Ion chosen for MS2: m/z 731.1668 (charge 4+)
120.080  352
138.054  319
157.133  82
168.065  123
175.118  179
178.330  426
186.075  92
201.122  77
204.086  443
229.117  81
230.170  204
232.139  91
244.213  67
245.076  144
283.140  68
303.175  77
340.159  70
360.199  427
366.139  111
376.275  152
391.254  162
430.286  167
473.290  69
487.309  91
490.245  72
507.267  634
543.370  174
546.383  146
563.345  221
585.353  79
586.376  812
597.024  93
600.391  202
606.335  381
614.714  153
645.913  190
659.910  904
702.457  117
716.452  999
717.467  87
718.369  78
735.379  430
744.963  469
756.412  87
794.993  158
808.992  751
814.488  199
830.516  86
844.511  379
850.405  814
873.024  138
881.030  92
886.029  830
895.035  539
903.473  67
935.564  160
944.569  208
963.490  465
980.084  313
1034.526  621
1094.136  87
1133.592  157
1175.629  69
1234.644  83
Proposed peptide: (tmt)-SLIGVDK(tmt)FLGQATVALDEVFGAGR (prob. 0.99)
Mods: a TMT 6/10/11-plex tag on the N-terminus and a TMT 6/10/11-plex tag on K7; Calculated monoisotopic mass: 2920.6428 Da; Mass error: -1.6 ppm; Matched intensity: 76%; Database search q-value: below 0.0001; Protein's organism: Homo sapiens; Observed mass: 2920.638 Da
Fragment matches:
- 716.452: b9²⁺
- 659.910: b8²⁺
- 886.029: b13-H2O²⁺
- 850.405: y8
- 586.376: b7²⁺
- 808.992: b11²⁺
- 507.267: y5
- 1034.526: y10
- 895.035: b13²⁺
- 744.963: b10²⁺
- 963.490: y9
- 735.379: y7
- 360.199: y4
- 606.335: y6
- 844.511: b12²⁺
- 120.080: F immonium
- 980.084: b15²⁺
- 944.569: b14²⁺
- 230.170: tag ion
- 600.391: b4
- 814.488: b6
- 175.118: y1
- 543.370: b3
- 430.286: b2
- 935.564: b14-H2O²⁺
- 1133.592: y11
- 245.076: DE internal
- 232.139: y2
- 1094.136: b17²⁺
- 1234.644: y12
- 229.117: LD internal
- 201.122: TV internal
- 303.175: y3
- 490.245: y5-NH3
- 473.290: DK(tmt) internal

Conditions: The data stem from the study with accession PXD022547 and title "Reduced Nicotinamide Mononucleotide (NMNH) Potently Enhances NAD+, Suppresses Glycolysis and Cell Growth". Organism: Homo sapiens. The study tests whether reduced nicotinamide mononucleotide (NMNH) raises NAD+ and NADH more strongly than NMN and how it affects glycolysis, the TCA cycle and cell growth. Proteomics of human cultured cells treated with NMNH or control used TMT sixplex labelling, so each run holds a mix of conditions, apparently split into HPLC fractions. Conditions of this sample: material: cultured cells. The peptides result from digestion with trypsin. Fragmentation: HCD; instrument: Orbitrap Fusion Lumos.